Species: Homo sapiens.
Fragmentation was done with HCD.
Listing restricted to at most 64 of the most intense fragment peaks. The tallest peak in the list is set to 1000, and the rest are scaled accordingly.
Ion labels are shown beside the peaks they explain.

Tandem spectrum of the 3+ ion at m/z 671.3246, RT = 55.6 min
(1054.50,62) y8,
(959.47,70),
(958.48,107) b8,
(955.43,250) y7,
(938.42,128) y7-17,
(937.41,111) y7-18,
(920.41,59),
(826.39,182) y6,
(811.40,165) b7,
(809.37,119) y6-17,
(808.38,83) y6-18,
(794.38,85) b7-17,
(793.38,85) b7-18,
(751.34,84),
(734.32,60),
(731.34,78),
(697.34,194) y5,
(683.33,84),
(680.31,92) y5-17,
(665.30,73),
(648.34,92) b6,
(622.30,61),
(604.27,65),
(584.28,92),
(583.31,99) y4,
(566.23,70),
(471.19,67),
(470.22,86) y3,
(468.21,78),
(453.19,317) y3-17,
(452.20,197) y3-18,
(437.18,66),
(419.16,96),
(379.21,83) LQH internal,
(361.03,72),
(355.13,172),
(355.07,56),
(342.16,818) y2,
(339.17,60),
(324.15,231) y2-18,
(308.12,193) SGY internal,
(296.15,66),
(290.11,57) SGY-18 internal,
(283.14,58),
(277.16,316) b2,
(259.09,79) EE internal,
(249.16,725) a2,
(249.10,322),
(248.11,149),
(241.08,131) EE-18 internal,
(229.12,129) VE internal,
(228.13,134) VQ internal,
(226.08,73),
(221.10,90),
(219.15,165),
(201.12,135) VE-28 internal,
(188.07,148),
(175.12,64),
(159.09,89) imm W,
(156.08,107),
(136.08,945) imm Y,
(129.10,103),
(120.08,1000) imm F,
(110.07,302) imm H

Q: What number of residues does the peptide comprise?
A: The peptide has 16 residues.

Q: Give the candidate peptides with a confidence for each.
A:
1. YIVQSGYFVEENLQHW (almost certain, 99%)

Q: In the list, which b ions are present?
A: b2, b6, b7 and b8.

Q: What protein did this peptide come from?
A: ADP-ribosylhydrolase ARH1 (ADPRH, P54922), residues 205 to 220.